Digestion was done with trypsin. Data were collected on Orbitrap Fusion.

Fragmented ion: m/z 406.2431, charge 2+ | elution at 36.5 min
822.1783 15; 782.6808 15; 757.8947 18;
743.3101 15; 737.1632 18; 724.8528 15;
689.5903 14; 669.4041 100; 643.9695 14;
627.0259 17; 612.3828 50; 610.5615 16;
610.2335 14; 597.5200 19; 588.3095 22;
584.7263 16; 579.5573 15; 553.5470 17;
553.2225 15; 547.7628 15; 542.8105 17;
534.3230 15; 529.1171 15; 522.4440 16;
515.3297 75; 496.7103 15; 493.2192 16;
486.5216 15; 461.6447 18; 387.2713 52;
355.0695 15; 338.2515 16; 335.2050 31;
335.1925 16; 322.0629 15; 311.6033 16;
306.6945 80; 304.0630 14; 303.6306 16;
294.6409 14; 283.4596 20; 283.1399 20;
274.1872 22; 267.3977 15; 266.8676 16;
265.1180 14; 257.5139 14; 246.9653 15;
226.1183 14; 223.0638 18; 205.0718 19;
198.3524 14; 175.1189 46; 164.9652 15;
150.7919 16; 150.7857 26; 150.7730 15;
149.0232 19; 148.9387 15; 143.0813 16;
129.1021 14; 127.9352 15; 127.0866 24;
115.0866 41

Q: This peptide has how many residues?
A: 8 residues.

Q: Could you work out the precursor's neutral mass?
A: 810.472 Da, found by subtracting 1.00728 from the m/z and multiplying the difference by 2.

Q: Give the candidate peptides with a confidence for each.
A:
1. AAGPQLVR	0.99

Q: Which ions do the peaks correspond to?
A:
ion	m/z
y1	175.12
y2	274.19
y3	387.27
y4	515.33
y5	612.38
y5^2	306.69
y6	669.40
y6^2	335.21
b2	143.08
a2	115.09
internal AGP	226.12
internal GPQ	283.14

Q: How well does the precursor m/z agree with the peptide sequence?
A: Calculated m/z: 406.2429; error: +0.6 ppm.

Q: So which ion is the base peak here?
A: m/z 669.4041, ion y6, the last 6 residues (GPQLVR), charge 1+.

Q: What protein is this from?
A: Macro domain-containing protein (CHLRE_07g336850v5, A0A2K3DK97), residues 50 to 57.